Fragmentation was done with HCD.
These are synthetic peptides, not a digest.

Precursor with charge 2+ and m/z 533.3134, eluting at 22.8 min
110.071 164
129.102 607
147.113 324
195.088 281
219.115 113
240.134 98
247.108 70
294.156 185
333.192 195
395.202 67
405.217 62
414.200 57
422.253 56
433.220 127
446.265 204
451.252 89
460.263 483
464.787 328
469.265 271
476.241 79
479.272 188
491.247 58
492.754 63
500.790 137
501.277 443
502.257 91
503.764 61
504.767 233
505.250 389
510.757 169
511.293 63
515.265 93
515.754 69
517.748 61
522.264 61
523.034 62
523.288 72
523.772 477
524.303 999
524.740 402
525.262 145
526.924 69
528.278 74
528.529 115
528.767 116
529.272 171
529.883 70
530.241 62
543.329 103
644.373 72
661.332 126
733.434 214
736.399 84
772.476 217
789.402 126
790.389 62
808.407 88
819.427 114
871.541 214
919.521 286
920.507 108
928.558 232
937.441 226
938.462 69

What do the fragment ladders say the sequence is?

The neutral mass of the precursor (m/z 533.3134, 2+) is 1064.612 Da.

y series, read from the C-terminus, starting from water plus a proton (19.018):
y1 147.113: +128.095 = K
y2 333.192: +186.079 = W
y4 543.329: +210.137 = a gap, perhaps L/I + P
y5 644.373: +101.044 = T
y6 772.476: +128.103 = K
y7 871.541: +99.065 = V
y8 928.558: +57.017 = G
MH+ exceeds the last y ion by 137.06, corresponding to H

b ions in order from the N-terminus, measured from a proton (1.007):
b2 195.088: +194.081 = a gap, perhaps G + H
b3 294.156: +99.068 = V
b4 422.253: +128.097 = K
b 733.434: +311.181 = an unread stretch
b 919.521: +186.087 = W
Final b -> MH+ less water: 128.09 = K

That gives HGVKT[gap 210.137]WK; these steps do not settle the rest.

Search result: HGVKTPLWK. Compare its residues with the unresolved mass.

PL weighs 210.137, for the gap of 210.137.
Peptide mass: 1064.613 Da (calculated).

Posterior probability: 99%
Assigned peaks: imm H = 110.071, y_1-H2O = 129.102, y_1 = 147.113, b_2 = 195.088, b_3 = 294.156, y_2 = 333.192, b_4-NH3 = 405.217, b_4 = 422.253, b_8-H2O++ = 451.252, b_8++ = 460.263, y_8++ = 464.787, prec-H2O++ = 524.303, y_4 = 543.329, y_5 = 644.373, b_7 = 733.434, y_6 = 772.476, y_7 = 871.541, b_8 = 919.521, y_8 = 928.558